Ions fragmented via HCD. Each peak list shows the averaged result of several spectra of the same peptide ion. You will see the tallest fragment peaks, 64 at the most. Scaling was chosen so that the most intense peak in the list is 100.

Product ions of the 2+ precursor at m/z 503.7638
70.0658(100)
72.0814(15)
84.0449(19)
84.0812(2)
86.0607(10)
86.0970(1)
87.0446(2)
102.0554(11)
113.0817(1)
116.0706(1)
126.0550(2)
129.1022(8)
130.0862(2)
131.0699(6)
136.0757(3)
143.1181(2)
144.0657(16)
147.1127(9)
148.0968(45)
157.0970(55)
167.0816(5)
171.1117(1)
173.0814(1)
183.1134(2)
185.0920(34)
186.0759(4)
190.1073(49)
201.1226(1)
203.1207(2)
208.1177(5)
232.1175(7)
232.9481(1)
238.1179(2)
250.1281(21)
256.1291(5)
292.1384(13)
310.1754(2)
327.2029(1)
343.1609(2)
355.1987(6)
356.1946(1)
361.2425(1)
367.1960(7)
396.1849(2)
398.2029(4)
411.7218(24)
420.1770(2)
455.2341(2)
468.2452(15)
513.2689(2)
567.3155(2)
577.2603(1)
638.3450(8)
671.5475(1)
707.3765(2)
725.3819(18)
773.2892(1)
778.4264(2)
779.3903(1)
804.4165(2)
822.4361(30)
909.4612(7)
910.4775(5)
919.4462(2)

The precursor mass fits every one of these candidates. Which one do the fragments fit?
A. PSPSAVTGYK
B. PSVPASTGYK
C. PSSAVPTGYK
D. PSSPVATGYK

PSPSAVTGYK, candidate A. The b and y ions that match come to 12 for A, 9 for B, 10 for C and 10 for D.

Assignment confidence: firm, 99%
Fragment ions:
- 70.0658: Imm-P
- 72.0814: Imm-V
- 84.0812: Imm-K-NH3
- 129.1022: y1-H2O
- 130.0862: y1-NH3
- 136.0757: Imm-Y
- 143.1181: int AV-CO
- 147.1127: y1
- 157.0970: a2
- 167.0816: b2-H2O
- 171.1117: int AV
- 183.1134: int VT-H2O
- 185.0920: b2
- 201.1226: int VT
- 238.1179: int PSA-H2O
- 256.1291: int PSA
- 310.1754: y2
- 343.1609: int SPSA
- 355.1987: int PSAV
- 367.1960: y3
- 411.7218: y8++
- 455.2341: y9++
- 468.2452: y4
- 513.2689: int PSAVTG
- 567.3155: y5
- 638.3450: y6
- 707.3765: y7-H2O
- 725.3819: y7
- 804.4165: y8-H2O
- 822.4361: y8
- 909.4612: y9
- 910.4775: y9 iso1